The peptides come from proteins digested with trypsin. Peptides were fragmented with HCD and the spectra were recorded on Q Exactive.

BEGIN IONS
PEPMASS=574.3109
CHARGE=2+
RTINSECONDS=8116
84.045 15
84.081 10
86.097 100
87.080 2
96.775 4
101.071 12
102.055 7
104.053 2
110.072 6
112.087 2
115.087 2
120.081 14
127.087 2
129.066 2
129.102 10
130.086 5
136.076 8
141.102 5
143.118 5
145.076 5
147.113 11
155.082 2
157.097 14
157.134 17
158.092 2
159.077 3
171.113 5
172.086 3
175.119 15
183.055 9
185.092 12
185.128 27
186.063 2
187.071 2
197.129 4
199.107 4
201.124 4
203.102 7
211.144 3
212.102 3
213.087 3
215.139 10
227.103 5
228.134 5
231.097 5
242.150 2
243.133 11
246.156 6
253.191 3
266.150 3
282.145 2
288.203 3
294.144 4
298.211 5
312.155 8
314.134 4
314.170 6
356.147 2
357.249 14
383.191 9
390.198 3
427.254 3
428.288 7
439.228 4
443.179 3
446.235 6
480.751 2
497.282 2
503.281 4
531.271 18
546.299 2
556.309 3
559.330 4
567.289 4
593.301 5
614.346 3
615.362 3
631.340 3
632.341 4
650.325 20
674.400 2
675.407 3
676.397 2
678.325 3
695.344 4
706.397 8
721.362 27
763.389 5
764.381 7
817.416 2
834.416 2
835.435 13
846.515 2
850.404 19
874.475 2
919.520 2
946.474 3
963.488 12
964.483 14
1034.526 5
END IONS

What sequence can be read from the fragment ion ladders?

The precursor ion at m/z 574.3109 carries charge 2+, so its neutral mass is 1146.607 Da.

Reading the y ions from the C-terminus, with water plus a proton (19.018) as the start:
y1 175.119: +156.101 = R
y2 246.156: +71.037 = A
y4 446.235: +200.079 = a gap that could be A + E
y5 593.301: +147.066 = F
y6 650.325: +57.024 = G
y7 721.362: +71.037 = A
y8 850.404: +129.042 = E
y9 963.488: +113.084 = L/I
y10 1034.526: +71.038 = A
Step from the final y ion to the whole peptide (MH+): 113.09 = L/I

b series, read from the N-terminus, starting from a proton (1.007):
b2 185.128: +184.121 = a gap that could be A + L/I
b3 298.211: +113.083 = L/I
b4 427.254: +129.043 = E

The steps fix LALEAGF<gap 200.079>AR, where a mass stands for residues that they leave open. Mass does not tell L from I, so L stands for either.

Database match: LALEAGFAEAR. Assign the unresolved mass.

AE accounts for the 200.079 gap (calc. 200.080).
Its calculated mass is 1146.603 Da, and the precursor gives 1146.607.

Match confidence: firm
Annotation:
| m/z | ion |
|---|---|
| 86.097 | imm. L/I |
| 721.362 | y7 |
| 185.128 | b2 |
| 650.325 | y6 |
| 850.404 | y8 |
| 157.134 | a2 |
| 175.119 | y1 |
| 84.045 | imm. E-H2O |
| 964.483 | y9 13C |
| 120.081 | imm. F |
| 963.488 | y9 |
| 102.055 | imm. E |
| 314.170 | internal ALE |
| 246.156 | y2 |
| 446.235 | y4 |
| 1034.526 | y10 |
| 298.211 | b3 |
| 593.301 | y5 |
| 427.254 | b4 |
| 112.087 | imm. R-NH3 |
| 158.092 | y1-NH3 |